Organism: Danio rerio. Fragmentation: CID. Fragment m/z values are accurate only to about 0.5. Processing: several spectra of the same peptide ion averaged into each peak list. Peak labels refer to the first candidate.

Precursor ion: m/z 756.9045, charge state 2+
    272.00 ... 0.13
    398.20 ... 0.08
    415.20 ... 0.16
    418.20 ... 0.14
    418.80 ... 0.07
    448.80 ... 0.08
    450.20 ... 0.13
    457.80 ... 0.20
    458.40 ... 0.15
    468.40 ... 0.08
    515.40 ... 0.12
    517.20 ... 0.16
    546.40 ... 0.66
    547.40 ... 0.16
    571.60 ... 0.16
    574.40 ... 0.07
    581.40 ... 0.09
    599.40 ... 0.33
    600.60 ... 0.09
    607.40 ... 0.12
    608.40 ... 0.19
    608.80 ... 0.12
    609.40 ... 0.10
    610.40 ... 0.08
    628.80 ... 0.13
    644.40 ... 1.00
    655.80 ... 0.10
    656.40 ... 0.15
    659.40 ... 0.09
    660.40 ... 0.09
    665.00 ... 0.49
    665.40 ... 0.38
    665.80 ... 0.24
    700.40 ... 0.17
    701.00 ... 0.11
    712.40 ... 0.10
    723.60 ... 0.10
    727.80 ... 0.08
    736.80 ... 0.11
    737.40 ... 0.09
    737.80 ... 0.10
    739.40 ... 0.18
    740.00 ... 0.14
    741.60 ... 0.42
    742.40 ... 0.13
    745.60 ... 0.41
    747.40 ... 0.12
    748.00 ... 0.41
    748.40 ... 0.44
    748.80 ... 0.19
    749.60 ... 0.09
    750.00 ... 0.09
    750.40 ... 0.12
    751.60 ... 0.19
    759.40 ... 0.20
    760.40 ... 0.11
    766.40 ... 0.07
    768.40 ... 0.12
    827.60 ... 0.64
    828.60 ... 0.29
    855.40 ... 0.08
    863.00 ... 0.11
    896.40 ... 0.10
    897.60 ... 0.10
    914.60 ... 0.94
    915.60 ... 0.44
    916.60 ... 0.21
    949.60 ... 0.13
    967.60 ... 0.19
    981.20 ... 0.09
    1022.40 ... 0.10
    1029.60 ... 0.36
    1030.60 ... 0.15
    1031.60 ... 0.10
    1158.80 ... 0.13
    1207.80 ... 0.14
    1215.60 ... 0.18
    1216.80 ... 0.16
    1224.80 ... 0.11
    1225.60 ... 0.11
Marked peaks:
- y3, 418.20
- y8(2+), 457.80
- y9(2+), 515.40
- y4, 546.40
- y4 M+1, 547.40
- b6-H2O, 581.40
- b6, 599.40
- b6 M+1, 600.60
- y11(2+), 608.40
- y5, 659.40
- y12(2+), 665.00
- y13(2+), 700.40
- prec-H2O(2+), 748.00
- b8-NH3, 766.40
- y7, 827.60
- y7 M+1, 828.60
- y8, 914.60
- y8 M+1, 915.60
- b10-H2O, 949.60
- b10, 967.60
- y9, 1029.60
- y9 M+1, 1030.60
- y10, 1158.80
- y11, 1215.60
- b12, 1224.80
Proposed peptide: IALGEDSPAIKENR
Match confidence: near certain, 99%
Other candidates: none found
Modifications: none
Matched intensity: 44%
Order not fixed by the main ion series: P8-A9, N13-R14